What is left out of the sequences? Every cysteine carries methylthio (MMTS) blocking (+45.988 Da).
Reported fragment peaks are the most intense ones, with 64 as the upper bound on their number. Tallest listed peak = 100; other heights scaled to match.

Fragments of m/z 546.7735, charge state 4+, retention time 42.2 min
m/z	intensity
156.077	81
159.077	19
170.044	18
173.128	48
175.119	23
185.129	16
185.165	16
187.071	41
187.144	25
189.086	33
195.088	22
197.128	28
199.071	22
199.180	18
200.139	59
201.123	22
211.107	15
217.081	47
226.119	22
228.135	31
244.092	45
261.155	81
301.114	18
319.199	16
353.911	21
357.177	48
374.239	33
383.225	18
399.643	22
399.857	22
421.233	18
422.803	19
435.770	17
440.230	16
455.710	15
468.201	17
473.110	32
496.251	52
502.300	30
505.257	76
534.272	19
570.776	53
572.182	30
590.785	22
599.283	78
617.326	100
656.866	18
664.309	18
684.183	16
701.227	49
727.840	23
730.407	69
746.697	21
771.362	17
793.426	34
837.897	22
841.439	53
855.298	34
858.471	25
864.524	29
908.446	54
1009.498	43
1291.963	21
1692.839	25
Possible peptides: {"KKHNDAVSEMGEQIDQLNK": 0.99}
Elemental formula: C90H150N28O33S; Bonds covered: 10 of 18
Fragment assignments:
y2 261.155
int(NDA) 301.114
int(QID) 357.177
y3 374.239
b11+++ 399.857
y7-NH3++ 421.233
b9-H2O++ 496.251
y4 502.300
b9++ 505.257
b10++ 570.776
b11-NH3++ 590.785
b11++ 599.283
y5 617.326
b13++ 727.840
y6 730.407
b7 793.426
y7-NH3 841.439
y7 858.471
b9 1009.498

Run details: The sample was prepared from Diaphorina citri. Peptides were produced with trypsin as the protease. The instrument used was Q Exactive.